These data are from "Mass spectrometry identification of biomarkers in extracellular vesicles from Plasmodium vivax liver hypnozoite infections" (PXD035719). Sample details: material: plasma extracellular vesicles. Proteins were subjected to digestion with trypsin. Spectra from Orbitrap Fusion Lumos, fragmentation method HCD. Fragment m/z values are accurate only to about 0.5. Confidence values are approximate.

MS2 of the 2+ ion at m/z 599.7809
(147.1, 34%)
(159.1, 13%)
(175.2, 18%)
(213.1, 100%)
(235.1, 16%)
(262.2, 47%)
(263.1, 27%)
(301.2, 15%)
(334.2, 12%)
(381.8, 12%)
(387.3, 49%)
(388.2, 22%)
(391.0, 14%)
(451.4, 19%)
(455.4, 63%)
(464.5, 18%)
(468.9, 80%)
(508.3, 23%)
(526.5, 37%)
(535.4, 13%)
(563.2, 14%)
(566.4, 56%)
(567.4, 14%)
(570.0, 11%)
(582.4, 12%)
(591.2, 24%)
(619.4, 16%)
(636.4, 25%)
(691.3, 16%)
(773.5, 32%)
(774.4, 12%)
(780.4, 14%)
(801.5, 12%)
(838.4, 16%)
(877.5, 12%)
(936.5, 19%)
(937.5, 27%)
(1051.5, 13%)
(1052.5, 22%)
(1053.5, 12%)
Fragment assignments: 147.1 (y1), 262.2 (y2), 508.3 (y4), 636.4 (y5), 773.5 (y6), 387.3 (y6++), 936.5 (y7), 468.9 (y7++), 1051.5 (y8), 526.5 (y8++), 263.1 (b2), 563.2 (b4), 691.3 (b5), 838.4 (b6), 937.5 (b7), 1052.5 (b8), 619.4 (y5-NH3), 235.1 (a2), 591.2 (prec-H2O++), 774.4 (y6 iso1), 1053.5 (b8 iso1)
Top candidate: FDYHQFVDK
Assignment confidence: almost certain, 99%
Not ruled out: -
PTMs: none | Elemental formula: C57H75N13O16 | Precursor error: +1.5 ppm | Stretches of unproven order: none